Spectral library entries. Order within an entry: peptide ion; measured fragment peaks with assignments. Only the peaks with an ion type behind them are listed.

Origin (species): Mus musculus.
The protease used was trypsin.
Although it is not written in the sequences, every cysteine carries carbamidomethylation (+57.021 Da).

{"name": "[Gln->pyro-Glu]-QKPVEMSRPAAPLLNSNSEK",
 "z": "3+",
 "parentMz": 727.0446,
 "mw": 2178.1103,
 "mz": [101.0713, 129.1022, 130.0864, 147.1126, 169.1334, 197.1284, 222.1235, 240.1339, 326.1710, 337.1865, 363.1869, 408.2611, 436.2567, 470.2401, 501.2664, 564.2606, 647.3357, 678.3045, 700.3415, 742.3981, 791.3898, 807.9164, 863.4337, 863.9294, 872.4370, 904.4703, 921.9714, 939.4702, 961.9893, 970.5003, 1001.5245, 1150.6093, 1178.5948, 1240.6525],
 "int": [70, 999, 99, 181, 500, 244, 151, 659, 136, 109, 99, 89, 98, 97, 165, 107, 311, 212, 72, 224, 208, 360, 102, 137, 788, 101, 314, 192, 102, 741, 237, 70, 102, 77],
 "annotation": ["Imm-Q", "y1-H2O", "y1-NH3", "y1", "int(PV-CO)", "int(PV)", "b2-H2O", "b2", "int(PVE)", "b3", "y3", "a4", "b4", "b8^2+", "y9^2+", "y5", "y18^3+", "y6", "int(PVEMSR)", "y14^2+", "y7", "y15^2+", "y16-H2O^2+", "y16-NH3^2+", "y16^2+", "y8", "y17^2+", "b8", "y18-NH3^2+", "y18^2+", "y9", "a11", "b11", "y12"]}
Est. probability: 99%